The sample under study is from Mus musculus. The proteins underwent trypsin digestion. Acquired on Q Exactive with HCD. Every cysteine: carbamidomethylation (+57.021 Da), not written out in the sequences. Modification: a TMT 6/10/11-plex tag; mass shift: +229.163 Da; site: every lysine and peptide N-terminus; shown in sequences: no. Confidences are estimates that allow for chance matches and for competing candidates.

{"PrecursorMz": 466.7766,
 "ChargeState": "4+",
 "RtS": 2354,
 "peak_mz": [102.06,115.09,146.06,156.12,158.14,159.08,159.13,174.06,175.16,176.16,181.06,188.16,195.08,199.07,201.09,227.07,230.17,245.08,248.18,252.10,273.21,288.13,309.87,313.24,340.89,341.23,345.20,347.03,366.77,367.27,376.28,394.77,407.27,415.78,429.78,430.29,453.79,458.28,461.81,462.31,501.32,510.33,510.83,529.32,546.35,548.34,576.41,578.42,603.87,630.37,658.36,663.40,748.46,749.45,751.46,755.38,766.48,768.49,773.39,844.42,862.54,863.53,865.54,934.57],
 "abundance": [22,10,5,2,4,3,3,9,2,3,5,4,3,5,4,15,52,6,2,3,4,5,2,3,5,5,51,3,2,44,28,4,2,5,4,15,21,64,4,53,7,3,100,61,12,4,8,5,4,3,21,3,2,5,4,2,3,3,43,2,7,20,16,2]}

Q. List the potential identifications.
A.
1. DLAEDAPW[Trp->Kynurenin]KK: high, 90%

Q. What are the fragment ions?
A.
102.06 immonium E
201.09 int(AE)
227.07 int(ED-H2O)
230.17 whole tag
245.08 int(ED)
288.13 int(PW[Trp->Kynurenin])
340.89 y4(3+)
341.23 y4(3+) isotope
345.20 b1
367.27 y2(2+)
376.28 y1
430.29 a2
453.79 y3-NH3(2+)
458.28 b2
462.31 y3(2+)
501.32 a3
510.83 y4(2+)
529.32 b3
546.35 y5(2+)
548.34 int(W[Trp->Kynurenin]K)
603.87 y6(2+)
630.37 a4
658.36 b4
755.38 b5-H2O
773.39 b5
844.42 b6

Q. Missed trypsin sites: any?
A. 1, C-terminal to K9.

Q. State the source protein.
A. Filamin-A (Flna, Q8BTM8), residues 34 to 43; number of other genes with the same peptide: 2.

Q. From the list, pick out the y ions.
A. y1, y2, y3, y4, y5 and y6.